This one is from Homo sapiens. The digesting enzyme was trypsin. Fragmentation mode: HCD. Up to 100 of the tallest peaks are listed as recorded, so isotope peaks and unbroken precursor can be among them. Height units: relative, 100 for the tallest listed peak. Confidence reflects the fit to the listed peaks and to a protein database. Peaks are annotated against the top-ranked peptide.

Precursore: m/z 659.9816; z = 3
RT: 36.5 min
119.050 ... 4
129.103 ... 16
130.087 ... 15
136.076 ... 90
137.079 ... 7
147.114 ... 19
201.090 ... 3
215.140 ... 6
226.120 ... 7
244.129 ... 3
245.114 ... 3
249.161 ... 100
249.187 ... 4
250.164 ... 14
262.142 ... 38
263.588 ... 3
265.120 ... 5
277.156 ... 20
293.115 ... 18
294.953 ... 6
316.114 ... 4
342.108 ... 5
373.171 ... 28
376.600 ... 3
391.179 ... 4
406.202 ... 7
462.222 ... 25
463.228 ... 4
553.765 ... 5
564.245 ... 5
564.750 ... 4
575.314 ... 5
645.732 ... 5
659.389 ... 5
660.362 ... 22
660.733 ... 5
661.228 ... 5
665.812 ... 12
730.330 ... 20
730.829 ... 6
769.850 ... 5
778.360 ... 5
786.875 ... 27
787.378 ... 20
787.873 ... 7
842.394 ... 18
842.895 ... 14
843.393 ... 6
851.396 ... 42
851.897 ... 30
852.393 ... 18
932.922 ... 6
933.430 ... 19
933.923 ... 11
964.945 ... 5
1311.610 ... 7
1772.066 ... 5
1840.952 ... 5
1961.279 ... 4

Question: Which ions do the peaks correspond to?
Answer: 147.114 = y1 +K, 262.142 = y2 +D, 391.179 = y3 +E, 462.222 = y4 +A, 575.314 = y5 +I, 553.765 = y9^2, 665.812 = y11^2 +SH, 730.330 = y12^2 +E, 786.875 = y13^2 +L, 851.396 = y14^2 +E, 932.922 = y15^2 +Y, 277.156 = b2 +LY, 406.202 = b3 +E, 129.103 = y1-18, 130.087 = y1-17, 244.129 = y2-18, 245.114 = y2-17, 373.171 = y3-18, 778.360 = y13-17^2, 842.394 = y14-18^2, 249.161 = a2, 201.090 = internal AE, 265.120 = internal YE-28, 293.115 = internal YE, 316.114 = internal AED, 136.076 = imm(Y), 137.079 = imm(Y) iso1, 250.164 = a2 iso1, 463.228 = y4 iso1, 730.829 = y12^2 iso1, 787.378 = y13^2 iso1, 787.873 = y13^2 iso2, 842.895 = y14-18^2 iso1, 843.393 = y14-18^2 iso2, 851.897 = y14^2 iso1, 852.393 = y14^2 iso2

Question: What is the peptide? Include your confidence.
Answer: LYELESHRDQ[Deamidated]MIAEDK (very strong)

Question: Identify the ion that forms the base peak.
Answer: That's a2 at m/z 249.161, in other words the first 2 residues (LY), charge 1+, minus CO.

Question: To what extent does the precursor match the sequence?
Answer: That is an error of +4.0 ppm, since the calculated m/z is 659.9789.